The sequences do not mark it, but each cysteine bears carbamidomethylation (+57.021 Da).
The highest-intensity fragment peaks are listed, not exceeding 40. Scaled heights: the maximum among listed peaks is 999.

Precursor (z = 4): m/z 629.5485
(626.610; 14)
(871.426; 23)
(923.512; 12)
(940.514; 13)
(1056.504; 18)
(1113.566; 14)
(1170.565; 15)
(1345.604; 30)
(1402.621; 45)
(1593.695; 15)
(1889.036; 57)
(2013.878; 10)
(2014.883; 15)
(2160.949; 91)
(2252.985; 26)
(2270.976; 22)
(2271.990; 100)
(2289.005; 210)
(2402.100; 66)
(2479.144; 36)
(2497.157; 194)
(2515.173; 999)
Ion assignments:
871.426,y8
1056.504,y10 +GQ
1345.604,y13 +SSD
1402.621,y14 +G
2013.878,y18
2160.949,y19 +F
2289.005,y20 +Q
2402.100,y21 +I
1113.566,b8
2270.976,y20-H2O
2271.990,y20-NH3
2515.173,parent
2014.883,y18 isotope
Rank 1: LIQFHFHW(kyn)GSSDGQGSEHTVNK
Confidence: speculative
Lower-ranked matches: none in contention

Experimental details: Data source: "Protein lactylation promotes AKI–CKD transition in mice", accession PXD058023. Organism: Mus musculus. Experimental condition: material: kidney. Peptides were produced with trypsin as the protease. Instrument = timsTOF Pro. Fragments with a clear isotope pattern were recalculated as singly charged ions.